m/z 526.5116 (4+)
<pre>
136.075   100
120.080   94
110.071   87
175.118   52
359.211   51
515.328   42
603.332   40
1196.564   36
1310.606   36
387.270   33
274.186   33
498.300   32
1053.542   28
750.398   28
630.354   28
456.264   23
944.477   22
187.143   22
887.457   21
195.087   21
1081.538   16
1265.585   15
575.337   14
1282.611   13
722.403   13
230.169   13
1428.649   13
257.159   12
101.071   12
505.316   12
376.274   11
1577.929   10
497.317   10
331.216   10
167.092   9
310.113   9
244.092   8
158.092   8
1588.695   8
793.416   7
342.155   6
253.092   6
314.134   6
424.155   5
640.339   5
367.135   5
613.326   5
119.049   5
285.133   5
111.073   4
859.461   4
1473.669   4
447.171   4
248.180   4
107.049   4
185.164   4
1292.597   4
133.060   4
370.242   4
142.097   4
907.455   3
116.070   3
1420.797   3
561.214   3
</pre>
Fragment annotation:
- y1+ +R, 175.118
- y2+ +V, 274.186
- y3+ +L, 387.270
- y4+ +Q, 515.328
- y5+ +D, 630.354
- y6+ +Y, 793.416
- y7+ +N, 907.455
- b1+ +[TMT6plex]-E, 359.211
- b2+ +P, 456.264
- b3+ +F, 603.332
- b4+ +F, 750.398
- b5+ +H, 887.457
- b6+ +G, 944.477
- b7+ +H, 1081.538
- b8+ +D, 1196.564
- b9+ +N, 1310.606
- b10+ +Y, 1473.669
- b11+ +D, 1588.695
- y1-NH3+, 158.092
- y2-NH3+, 257.159
- y3-NH3+, 370.242
- y4-H2O+, 497.317
- y4-NH3+, 498.300
- y5-NH3+, 613.326
- b9-H2O+, 1292.597
- a1+, 331.216
- a3+, 575.337
- a4+, 722.403
- a5+, 859.461
- a7+, 1053.542
- a9+, 1282.611
- internal HG-CO, 167.092
- internal HG, 195.087
- internal DQ, 244.092
- internal HD, 253.092
- internal FH, 285.133
- internal GHD, 310.113
- internal FHG, 342.155
- internal HDN, 367.135
- internal GHDN, 424.155
- internal HGHD, 447.171
- imm(Q), 101.071
- imm(H), 110.071
- imm(F), 120.080
- imm(Y), 136.075
- cleaved tag, 230.169
- imm(H) isotope, 111.073
Proposed sequence: [TMT6plex]-EPFFHGHDNYDQLVR - secure
Modifications: a TMT 6/10/11-plex tag on the N-terminus; Mass error: +0.0 ppm; Intensity explained: 89%; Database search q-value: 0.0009; Precursor neutral mass: 2102.017 Da; Residues the ladder does not order: none

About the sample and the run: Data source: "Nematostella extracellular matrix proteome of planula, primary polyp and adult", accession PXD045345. Sample origin: Nematostella vectensis. Experimental condition: material: decellularized mesoglea (extracellular matrix). Proteolysis was carried out with trypsin. Acquisition was done on Q Exactive.